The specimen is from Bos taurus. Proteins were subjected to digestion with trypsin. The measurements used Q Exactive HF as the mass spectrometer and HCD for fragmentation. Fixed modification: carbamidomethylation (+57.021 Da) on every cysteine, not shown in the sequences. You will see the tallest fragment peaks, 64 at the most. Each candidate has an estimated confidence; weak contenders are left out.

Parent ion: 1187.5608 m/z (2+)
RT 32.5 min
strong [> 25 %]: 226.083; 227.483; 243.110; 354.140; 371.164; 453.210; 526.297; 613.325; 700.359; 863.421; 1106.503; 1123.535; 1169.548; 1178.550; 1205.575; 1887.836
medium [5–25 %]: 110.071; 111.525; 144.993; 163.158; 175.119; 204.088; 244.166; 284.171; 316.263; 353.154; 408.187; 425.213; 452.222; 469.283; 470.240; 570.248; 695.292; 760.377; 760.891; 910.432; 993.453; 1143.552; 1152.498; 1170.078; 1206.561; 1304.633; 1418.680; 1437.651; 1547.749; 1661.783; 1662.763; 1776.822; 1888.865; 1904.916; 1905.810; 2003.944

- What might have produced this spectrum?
  QNQVQDNENVVNEYSSHLEK
Confidence: 0.90

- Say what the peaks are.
  m/z 1123.535: y19++
m/z 354.140: b3-NH3
m/z 1178.550: p-H2O++
m/z 1205.575: y10
m/z 1106.503: y9
m/z 371.164: b3
m/z 863.421: y7
m/z 700.359: y6
m/z 453.210: b4-NH3
m/z 243.110: b2
m/z 613.325: y5
m/z 526.297: y4
m/z 226.083: b2-NH3
m/z 1887.836: y16-NH3
m/z 1418.680: y12
m/z 425.213: SSHL internal
m/z 470.240: b4
m/z 1776.822: y15
m/z 1152.498: b10-NH3
m/z 1661.783: y14
m/z 353.154: b3-H2O
m/z 2003.944: y17
m/z 110.071: imm. H
m/z 1304.633: y11
m/z 452.222: b4-H2O
m/z 993.453: b17++
m/z 1547.749: y13

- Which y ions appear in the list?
  y4, y5, y6, y7, y9, y10, y11, y12, y13, y14, y15, y17 and y19.

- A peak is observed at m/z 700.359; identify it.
  Identity of m/z 700.359: y6 - the last 6 residues (SSHLEK), charge 1+.

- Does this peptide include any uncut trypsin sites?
  Missed cleavages: none.

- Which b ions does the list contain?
  b2, b3, b4 and b17.